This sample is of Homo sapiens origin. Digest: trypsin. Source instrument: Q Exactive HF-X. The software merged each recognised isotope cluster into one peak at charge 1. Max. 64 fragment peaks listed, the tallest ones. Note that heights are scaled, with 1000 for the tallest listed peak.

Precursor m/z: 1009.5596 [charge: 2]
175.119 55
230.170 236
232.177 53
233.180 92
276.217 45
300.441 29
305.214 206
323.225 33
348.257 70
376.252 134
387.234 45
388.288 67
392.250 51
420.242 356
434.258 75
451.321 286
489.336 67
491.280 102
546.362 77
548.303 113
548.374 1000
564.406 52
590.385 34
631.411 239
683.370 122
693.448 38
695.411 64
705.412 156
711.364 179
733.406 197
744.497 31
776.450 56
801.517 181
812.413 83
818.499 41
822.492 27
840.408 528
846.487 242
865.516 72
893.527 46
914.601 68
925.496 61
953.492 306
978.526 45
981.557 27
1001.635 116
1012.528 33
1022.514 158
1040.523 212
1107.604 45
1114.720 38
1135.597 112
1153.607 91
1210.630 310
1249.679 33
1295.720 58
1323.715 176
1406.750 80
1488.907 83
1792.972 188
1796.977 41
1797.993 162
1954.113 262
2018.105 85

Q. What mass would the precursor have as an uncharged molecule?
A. By the relation M = (m/z − 1.00728) × 2, M is 2017.105 Da.

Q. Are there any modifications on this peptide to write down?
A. Yes. Modification entry: a TMTpro tag on the N-terminus, oxidation on M11 and a TMTpro tag on K13.

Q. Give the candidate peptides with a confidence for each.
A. [TMTpro]-DAGYEISLGLM[Oxidation]PK[TMTpro] (prob. 99%)

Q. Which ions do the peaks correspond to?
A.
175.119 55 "unknown"
230.170 236 "unknown"
232.177 53 "unknown"
233.180 92 "unknown"
276.217 45 "unknown"
300.441 29 "unknown"
305.214 206 "whole tag"
323.225 33 "unknown"
348.257 70 "unknown"
376.252 134 "unknown"
387.234 45 "unknown"
388.288 67 "unknown"
392.250 51 "a1"
420.242 356 "b1"
434.258 75 "unknown"
451.321 286 "y1"
489.336 67 "unknown"
491.280 102 "b2"
546.362 77 "unknown"
548.303 113 "b3"
548.374 1000 "y2"
564.406 52 "unknown"
590.385 34 "unknown"
631.411 239 "y3-CH4SO"
683.370 122 "a4"
693.448 38 "unknown"
695.411 64 "y3"
705.412 156 "unknown"
711.364 179 "b4"
733.406 197 "unknown"
744.497 31 "y4-CH4SO"
776.450 56 "unknown"
801.517 181 "y5-CH4SO"
812.413 83 "a5"
818.499 41 "unknown"
822.492 27 "unknown"
840.408 528 "b5"
846.487 242 "unknown"
865.516 72 "y5"
893.527 46 "unknown"
914.601 68 "y6-CH4SO"
925.496 61 "a6"
953.492 306 "b6"
978.526 45 "unknown"
981.557 27 "unknown"
1001.635 116 "y7-CH4SO"
1012.528 33 "a7"
1022.514 158 "b7-H2O"
1040.523 212 "b7"
1107.604 45 "unknown"
1114.720 38 "y8-CH4SO"
1135.597 112 "b8-H2O"
1153.607 91 "b8"
1210.630 310 "b9"
1249.679 33 "unknown"
1295.720 58 "a10"
1323.715 176 "b10"
1406.750 80 "b11-CH4SO"
1488.907 83 "unknown"
1792.972 188 "unknown"
1796.977 41 "unknown"
1797.993 162 "unknown"
1954.113 262 "unknown"
2018.105 85 "precursor"

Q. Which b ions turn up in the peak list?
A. b1, b2, b3, b4, b5, b6, b7, b8, b9 and b10.